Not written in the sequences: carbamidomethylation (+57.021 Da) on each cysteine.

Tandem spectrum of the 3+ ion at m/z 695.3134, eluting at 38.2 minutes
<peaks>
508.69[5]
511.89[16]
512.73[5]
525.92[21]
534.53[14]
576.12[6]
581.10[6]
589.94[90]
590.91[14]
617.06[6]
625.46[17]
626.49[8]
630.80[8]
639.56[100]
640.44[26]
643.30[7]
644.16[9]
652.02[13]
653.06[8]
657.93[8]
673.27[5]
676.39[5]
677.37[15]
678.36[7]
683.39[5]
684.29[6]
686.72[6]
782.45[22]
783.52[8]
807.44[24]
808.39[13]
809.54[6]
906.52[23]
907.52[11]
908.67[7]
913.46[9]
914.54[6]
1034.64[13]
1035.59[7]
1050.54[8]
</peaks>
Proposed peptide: YGRFEEMHQVLPMMCR (prob. 90%)
Modifications: only the fixed ones | Monoisotopic mass: 2082.9260 Da | Error: -3.7 ppm | Backbone bonds with an ion: 5 of 15 | From protein: Metallo-beta-lactamase domain-containing protein (Tb08.26A17.700, Q57XC4) | Species: Trypanosoma brucei | Order not shown by the fragments: Y1-E6, L11-R16
Labelled peaks: 807.44 (y6), 906.52 (y7), 1034.64 (y8), 652.02 (y10++), 782.45 (b6), 913.46 (b7), 1050.54 (b8), 525.92 (b8++), 589.94 (b9++), 639.56 (b10++), 676.39 (y5-H2O), 677.37 (y5-NH3), 678.36 (y5-NH3 13C), 783.52 (b6 13C), 808.39 (y6 13C), 907.52 (y7 13C), 914.54 (b7 13C), 1035.59 (y8 13C)

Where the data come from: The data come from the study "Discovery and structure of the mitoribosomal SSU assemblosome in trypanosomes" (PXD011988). Derived from Trypanosoma brucei brucei TREU927. Recorded for this sample: strain: TREU927; material: affinity-purified mitoribosomal small subunit assembly intermediate. Peptides were produced with trypsin as the protease. Source instrument: LTQ Orbitrap Elite. The fragment scans are low resolution (about ±0.5 m/z).